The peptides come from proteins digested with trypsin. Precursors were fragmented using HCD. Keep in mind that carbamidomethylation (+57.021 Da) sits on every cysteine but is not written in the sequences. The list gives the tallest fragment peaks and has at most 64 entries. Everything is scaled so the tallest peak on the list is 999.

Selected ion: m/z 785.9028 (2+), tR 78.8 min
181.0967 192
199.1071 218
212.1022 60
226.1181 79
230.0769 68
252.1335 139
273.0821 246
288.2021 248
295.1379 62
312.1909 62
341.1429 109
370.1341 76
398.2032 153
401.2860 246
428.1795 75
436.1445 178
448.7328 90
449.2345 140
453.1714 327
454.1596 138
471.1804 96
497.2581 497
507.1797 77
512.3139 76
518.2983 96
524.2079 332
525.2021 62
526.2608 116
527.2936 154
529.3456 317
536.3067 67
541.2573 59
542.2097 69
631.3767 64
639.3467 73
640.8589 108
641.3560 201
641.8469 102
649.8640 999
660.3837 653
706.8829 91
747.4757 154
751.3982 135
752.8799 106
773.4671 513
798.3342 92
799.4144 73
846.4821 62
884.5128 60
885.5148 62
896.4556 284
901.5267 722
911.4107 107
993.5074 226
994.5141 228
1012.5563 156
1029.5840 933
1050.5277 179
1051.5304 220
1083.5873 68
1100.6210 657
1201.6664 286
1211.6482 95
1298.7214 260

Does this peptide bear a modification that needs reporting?
Yes. Modification list: carbamylation on the N-terminus.

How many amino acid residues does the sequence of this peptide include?
A total of 13 residues.

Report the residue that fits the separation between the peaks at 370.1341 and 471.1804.
Observed 101.0463, residue mass 101.0477, matched to threonine (T).

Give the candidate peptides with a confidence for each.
{"[+43.0058]-DNPTAQQIMQLLR": "99%"}

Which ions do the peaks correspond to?
ion	m/z
y(11) 2+	649.86
y(8)	1029.58
y(7)	901.53
y(9)	1100.62
y(5)	660.38
y(6)	773.47
b(5)-H2O	524.21
b(4)-H2O	453.17
y(4)	529.35
y(10)	1201.67
y(11)	1298.72
y(2)	288.20
b(2)	273.08
y(3)	401.29
int PT	199.11
y(11)-NH3 2+	641.36
int PT-H2O	181.10
y(8)-NH3	1012.56
int PTAQ	398.20
b(4)-NH3	454.16
int PTAQQ	526.26
y(11)-H2O 2+	640.86
b(8)	911.41
b(4)	471.18
b(7)	798.33
y(12) 2+	706.88
b(3)	370.13
y(4)-NH3	512.31
int PTAQQI	639.35
y(9)-NH3	1083.59
int NP	212.10

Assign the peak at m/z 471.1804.
m/z 471.1804 is due to b(4), that is, the first 4 residues (DNPT), charge 1+.

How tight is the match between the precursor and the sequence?
By calculation the m/z is 785.9039, which means an error of -1.4 ppm.